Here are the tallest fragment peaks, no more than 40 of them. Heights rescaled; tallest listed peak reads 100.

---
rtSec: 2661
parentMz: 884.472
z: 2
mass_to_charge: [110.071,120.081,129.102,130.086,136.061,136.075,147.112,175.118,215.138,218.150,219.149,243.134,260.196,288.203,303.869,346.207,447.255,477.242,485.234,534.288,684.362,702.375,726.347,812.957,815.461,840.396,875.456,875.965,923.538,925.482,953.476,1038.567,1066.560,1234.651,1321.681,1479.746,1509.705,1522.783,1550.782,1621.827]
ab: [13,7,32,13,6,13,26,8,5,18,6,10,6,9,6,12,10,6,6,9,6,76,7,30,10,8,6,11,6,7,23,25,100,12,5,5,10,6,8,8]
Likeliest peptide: (+27.99)-DGRGALQNIIPASTGAAK - favoured
Measured neutral mass: 1766.929 Da
Peak identities: y1-H2O+ (129.102) | y1-NH3+ (130.086) | y1+ (147.112) | y2+ (218.150) | y4+ (346.207) | y5+ (447.255) | b9++ (477.242) | int. PASTGA (485.234) | y6+ (534.288) | y8-H2O+ (684.362) | y8+ (702.375) | b7+ (726.347) | y17++ (812.957) | y9+ (815.461) | b8+ (840.396) | precursor-H2O++ (875.456) | precursor-H2O++ iso1 (875.965) | a9+ (925.482) | b9+ (953.476) | a10+ (1038.567) | b10+ (1066.560) | b12+ (1234.651) | b13+ (1321.681) | b15+ (1479.746) | a16+ (1522.783) | b16+ (1550.782) | b17+ (1621.827)

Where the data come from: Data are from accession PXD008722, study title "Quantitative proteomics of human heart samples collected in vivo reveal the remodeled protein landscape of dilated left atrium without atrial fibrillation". The sample analysed here came from Homo sapiens. Sample details: material: right atrium biopsy; clinical group: mitral valve regurgitation; fraction: 12. The protease used was trypsin. MS/MS on Q Exactive, fragmentation by HCD.